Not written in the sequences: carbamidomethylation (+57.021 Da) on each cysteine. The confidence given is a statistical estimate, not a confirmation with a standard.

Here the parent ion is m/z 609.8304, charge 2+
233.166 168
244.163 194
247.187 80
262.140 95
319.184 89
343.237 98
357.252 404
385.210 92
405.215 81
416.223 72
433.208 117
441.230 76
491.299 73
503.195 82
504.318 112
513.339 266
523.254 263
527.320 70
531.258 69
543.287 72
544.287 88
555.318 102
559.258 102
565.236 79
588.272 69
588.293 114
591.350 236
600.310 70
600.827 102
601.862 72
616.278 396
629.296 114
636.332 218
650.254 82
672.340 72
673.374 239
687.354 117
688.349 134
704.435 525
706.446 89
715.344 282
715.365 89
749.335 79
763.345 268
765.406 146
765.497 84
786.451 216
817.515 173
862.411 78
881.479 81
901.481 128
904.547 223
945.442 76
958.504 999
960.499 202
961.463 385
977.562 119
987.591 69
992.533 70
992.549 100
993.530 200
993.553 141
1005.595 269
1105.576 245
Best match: LFGDLCGLVPK
Estimated confidence: 99%
Mods: only the fixed ones | Elemental formula: C56H91N13O15S | Calculated mass: 1217.6478 Da | Error: -1.3 ppm | Explained intensity: 32% | Order taken from the database: P10-K11
Assigned peaks:
233.166  a2
244.163  y2
343.237  y3
385.210  y7-NH3²⁺
405.215  a4
433.208  b4
513.339  y5
544.287  y10-H2O²⁺
600.827  prec-H2O²⁺
673.374  y6
763.345  b7
786.451  y7
901.481  y8
958.504  y9
1105.576  y10

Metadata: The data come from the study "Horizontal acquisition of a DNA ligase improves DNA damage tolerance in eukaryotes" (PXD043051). The sample derives from Adineta vaga. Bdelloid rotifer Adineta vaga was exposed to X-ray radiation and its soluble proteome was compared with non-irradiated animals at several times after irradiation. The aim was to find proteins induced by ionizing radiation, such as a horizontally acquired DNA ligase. Conditions of this sample: material: whole animal soluble protein extract. The protein sample was treated with trypsin for digestion. Spectra from timsTOF Pro.